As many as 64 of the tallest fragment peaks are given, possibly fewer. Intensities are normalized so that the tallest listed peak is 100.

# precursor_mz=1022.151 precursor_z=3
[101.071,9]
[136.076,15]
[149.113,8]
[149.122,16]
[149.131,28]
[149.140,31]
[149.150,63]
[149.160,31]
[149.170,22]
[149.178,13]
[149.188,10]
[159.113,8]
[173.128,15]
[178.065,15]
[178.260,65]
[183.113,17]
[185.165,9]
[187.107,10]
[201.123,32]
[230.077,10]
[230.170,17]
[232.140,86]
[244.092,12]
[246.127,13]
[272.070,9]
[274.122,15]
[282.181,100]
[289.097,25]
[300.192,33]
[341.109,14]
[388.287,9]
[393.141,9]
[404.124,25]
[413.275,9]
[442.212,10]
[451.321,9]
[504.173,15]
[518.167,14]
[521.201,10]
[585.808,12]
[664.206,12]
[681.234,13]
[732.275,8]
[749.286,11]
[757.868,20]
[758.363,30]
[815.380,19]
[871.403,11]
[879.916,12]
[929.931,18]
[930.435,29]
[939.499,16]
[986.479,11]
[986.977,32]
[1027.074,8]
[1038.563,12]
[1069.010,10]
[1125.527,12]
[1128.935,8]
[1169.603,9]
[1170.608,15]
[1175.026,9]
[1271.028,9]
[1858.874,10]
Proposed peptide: LSVLC(+57.02)QDNYLTQDSEEMVC(+57.02)K(+304.21)DGR
Estimated confidence: high
Calculated mass: 3063.4272 Da
Bonds covered: 12 of 22
Protein's organism: Mus musculus
Stretches of unproven order: L1-S2, C5-N8, T11-Q12, S14-E16, C19-D21, G22-R23
Ion assignments: 282.181 b(3)-H2O, 232.140 y(2), 300.192 b(3), 201.123 b(2), 758.363 y(10)++ isotope, 930.435 b(8), 404.124 internal C(+57.02)QD, 757.868 y(10)++, 815.380 y(11)++, 929.931 y(13)++, 183.113 b(2)-H2O, 939.499 y(5), 136.076 immonium Y, 173.128 a(2), 518.167 internal C(+57.02)QDN, 1038.563 y(6), 986.479 y(14)++, 1858.874 y(13), 521.201 internal QDNY, 413.275 b(4), 101.071 immonium Q, 393.141 internal DNY, 1169.603 y(7)

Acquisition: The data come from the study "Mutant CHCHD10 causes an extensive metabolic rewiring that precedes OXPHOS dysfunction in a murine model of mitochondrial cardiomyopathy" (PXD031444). The sample was sourced from Mus musculus. Experimental condition: material: heart. Proteins were subjected to digestion with trypsin. The mass spectrometer used was Orbitrap Fusion Lumos, with HCD as the fragmentation method.